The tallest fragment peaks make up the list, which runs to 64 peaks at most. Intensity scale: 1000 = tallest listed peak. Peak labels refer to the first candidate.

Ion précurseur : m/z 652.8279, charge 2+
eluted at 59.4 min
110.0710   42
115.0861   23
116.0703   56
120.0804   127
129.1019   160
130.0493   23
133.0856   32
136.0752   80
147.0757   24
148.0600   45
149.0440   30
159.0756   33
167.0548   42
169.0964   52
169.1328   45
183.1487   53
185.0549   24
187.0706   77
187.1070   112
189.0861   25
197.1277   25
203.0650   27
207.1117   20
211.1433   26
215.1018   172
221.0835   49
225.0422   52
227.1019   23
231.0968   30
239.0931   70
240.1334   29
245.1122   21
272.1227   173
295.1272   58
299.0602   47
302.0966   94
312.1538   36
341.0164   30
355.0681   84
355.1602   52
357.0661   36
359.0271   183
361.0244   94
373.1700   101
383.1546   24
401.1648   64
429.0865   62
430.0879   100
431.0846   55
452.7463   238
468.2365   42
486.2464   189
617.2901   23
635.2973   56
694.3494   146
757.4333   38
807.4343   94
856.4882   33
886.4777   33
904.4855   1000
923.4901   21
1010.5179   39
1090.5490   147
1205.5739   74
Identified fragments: 148.0600 [y1], 295.1272 [y2], 694.3494 [y6], 807.4343 [y7], 904.4855 [y8], 452.7463 [y8++], 1090.5490 [y10], 1205.5739 [y11], 215.1018 [b2], 272.1227 [b3], 401.1648 [b4], 923.4901 [b9], 1010.5179 [b10], 130.0493 [y1-H2O], 886.4777 [y8-H2O], 383.1546 [b4-H2O], 187.1070 [a2], 373.1700 [a4], 159.0756 [internal-GE-CO], 183.1487 [internal-PL-CO], 187.0706 [internal-GE], 211.1433 [internal-PL], 227.1019 [internal-EP], 302.0966 [internal-DGE], 120.0804 [imm. F]
Candidate sequences:
1. VDGEPLGRVSFE | firm
Molecular formula: C57H89N15O20 | Calculated mass: 1303.6408 Da | Explained intensity: 59% | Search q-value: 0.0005 | Protein: Peptidyl-prolyl cis-trans isomerase A (PPIA, P62937) | Protein's organism: Homo sapiens | Precursor neutral mass: 1303.641 Da | Residues whose order the peaks leave open: G7-V9

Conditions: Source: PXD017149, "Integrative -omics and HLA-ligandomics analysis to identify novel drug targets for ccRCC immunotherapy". The sample was prepared from Homo sapiens. Sample details: material: tumor tissue; clinical group: clear cell renal cell carcinoma; extract: HLA class II peptides (Tü39 and L243 immunoprecipitation). The peptides were measured without protease digestion. The spectra come from LTQ Orbitrap, and fragmentation was by HCD.